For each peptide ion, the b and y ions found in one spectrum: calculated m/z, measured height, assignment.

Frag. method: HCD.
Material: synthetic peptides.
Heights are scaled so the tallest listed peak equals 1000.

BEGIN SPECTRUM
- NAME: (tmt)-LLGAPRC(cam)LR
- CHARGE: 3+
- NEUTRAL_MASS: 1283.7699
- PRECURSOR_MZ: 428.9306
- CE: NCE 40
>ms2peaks
175.119 <540> = y1
288.203 <110> = y2
343.254 <760> = b1
351.197 <80> = y5++
386.716 <40> = y6++
415.227 <80> = y7++
419.279 <130> = b6++
448.234 <260> = y3
456.338 <360> = b2
471.769 <160> = y8++
499.294 <70> = b7++
513.360 <1000> = b3
584.397 <240> = b4
701.388 <30> = y5
829.446 <40> = y7
942.530 <30> = y8
END SPECTRUM

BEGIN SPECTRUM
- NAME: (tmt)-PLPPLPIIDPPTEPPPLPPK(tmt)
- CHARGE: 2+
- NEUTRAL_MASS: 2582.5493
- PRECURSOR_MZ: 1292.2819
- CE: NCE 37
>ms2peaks
327.223 <30> = b1
376.276 <450> = y1
440.307 <670> = b2
473.328 <170> = y2
537.360 <70> = b3
570.381 <1000> = y3
683.465 <30> = y4
699.913 <30> = y11++
747.497 <320> = b5
780.518 <60> = y5
877.571 <180> = y6
957.633 <80> = b7
974.624 <370> = y7
1070.718 <70> = b8
1185.745 <340> = b9
1398.819 <100> = y11
1609.940 <10> = b13
END SPECTRUM

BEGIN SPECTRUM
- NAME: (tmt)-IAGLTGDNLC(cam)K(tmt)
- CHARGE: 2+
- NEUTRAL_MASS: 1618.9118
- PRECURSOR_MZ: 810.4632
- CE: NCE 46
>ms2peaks
343.254 <1000> = b1
376.276 <380> = y1
414.291 <660> = b2
471.313 <990> = b3
536.306 <390> = y2
584.397 <260> = b4
649.390 <100> = y3
685.445 <90> = b5
742.466 <30> = b6
763.433 <150> = y4
857.493 <220> = b7
935.482 <60> = y6
971.536 <110> = b8
1036.529 <30> = y7
END SPECTRUM

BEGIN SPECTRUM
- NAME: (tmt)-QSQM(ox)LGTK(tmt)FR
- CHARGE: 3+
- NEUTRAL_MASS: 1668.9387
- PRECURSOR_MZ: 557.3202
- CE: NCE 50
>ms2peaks
120.081 <360> = imm F
175.119 <1000> = y1
322.187 <120> = y2
340.226 <270> = y3++
358.229 <870> = b1
390.750 <30> = y4++
419.261 <100> = y5++
445.261 <600> = b2
475.803 <40> = y6++
573.319 <670> = b3
679.445 <30> = y3
720.355 <30> = b4
780.493 <30> = y4
837.514 <130> = y5
950.598 <60> = y6
END SPECTRUM

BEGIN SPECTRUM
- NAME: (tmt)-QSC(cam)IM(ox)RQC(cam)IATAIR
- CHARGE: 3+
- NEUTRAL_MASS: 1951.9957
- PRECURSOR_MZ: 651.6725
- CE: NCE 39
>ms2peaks
175.119 <1000> = y1
288.203 <91> = y2
358.229 <227> = b1
359.240 <91> = y3
445.261 <136> = b2
460.288 <136> = y4
531.325 <273> = y5
544.803 <91> = y9++
605.291 <318> = b3
644.409 <182> = y6
655.304 <91> = b8++
718.376 <227> = b4
747.365 <91> = b10++
797.889 <91> = b11++
798.394 <45> = y13++
804.440 <182> = y7
932.498 <182> = y8
END SPECTRUM

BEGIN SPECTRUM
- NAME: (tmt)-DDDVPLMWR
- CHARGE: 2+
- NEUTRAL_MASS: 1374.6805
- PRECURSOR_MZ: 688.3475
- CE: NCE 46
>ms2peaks
175.119 <330> = y1
345.197 <90> = b1
361.198 <70> = y2
460.224 <150> = b2
492.239 <30> = y3
575.251 <1000> = b3
605.323 <20> = y4
674.319 <380> = b4
702.376 <100> = y5
771.372 <110> = b5
801.444 <180> = y6
884.456 <70> = b6
916.471 <40> = y7
1031.498 <30> = y8
END SPECTRUM